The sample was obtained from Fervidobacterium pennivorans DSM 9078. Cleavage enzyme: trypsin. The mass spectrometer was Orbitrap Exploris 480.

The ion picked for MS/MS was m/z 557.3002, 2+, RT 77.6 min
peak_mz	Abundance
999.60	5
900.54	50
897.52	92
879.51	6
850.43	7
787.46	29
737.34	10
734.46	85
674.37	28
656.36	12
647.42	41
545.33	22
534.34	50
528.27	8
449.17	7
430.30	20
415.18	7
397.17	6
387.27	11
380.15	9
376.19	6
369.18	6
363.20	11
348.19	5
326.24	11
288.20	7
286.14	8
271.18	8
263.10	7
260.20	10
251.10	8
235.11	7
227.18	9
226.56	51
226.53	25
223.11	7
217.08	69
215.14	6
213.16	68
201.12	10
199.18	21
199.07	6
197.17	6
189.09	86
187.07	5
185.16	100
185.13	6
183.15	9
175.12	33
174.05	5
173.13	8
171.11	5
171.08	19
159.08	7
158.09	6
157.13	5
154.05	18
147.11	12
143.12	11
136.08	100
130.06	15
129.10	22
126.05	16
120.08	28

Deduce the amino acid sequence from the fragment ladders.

Converting the precursor at m/z 557.3002 (2+) to neutral mass gives 1112.586 Da.

y series (read from the C-terminus; start 19.018, water plus a proton):
y1 175.12: +156.10 = R
y2 288.20: +113.08 = L/I
y3 387.27: +99.07 = V
y4 534.34: +147.07 = F
y5 647.42: +113.08 = L/I
y6 734.46: +87.04 = S
y7 897.52: +163.06 = Y
MH+ - last y ion: 216.07 = a gap that may be D + T, or E + S (this step gives no order)

b ions read from the N-terminal end; the starting point is a proton (1.007):
b2 217.08: +216.07 = a gap that may be D + T, or E + S (this step gives no order)
b3 380.15: +163.07 = Y

These steps get as far as <gap 216.07>YSLFVLR, leaving the gaps open. Leu and Ile weigh the same, so both are written L.

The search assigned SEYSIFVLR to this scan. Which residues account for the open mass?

216.07 Da is SE, whose residues add up to 216.075.
Its calculated mass is 1112.587 Da, and the precursor gives 1112.586.

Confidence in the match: firm
Ions assigned:
ion	m/z
Imm-F	120.08
Imm-Y	136.08
y1-17	158.09
int(SI-28)	173.13
y1	175.12
int(VL-28)	185.16
a2	189.09
b2-18	199.07
int(SI)	201.12
int(VL)	213.16
b2	217.08
int(YS-28)	223.11
int(YS)	251.10
y2-17	271.18
y2	288.20
int(SIF)	348.19
b3	380.15
y3	387.27
b4-18	449.17
y4	534.34
y5	647.42
y6	734.46
y7-18	879.51
y7	897.52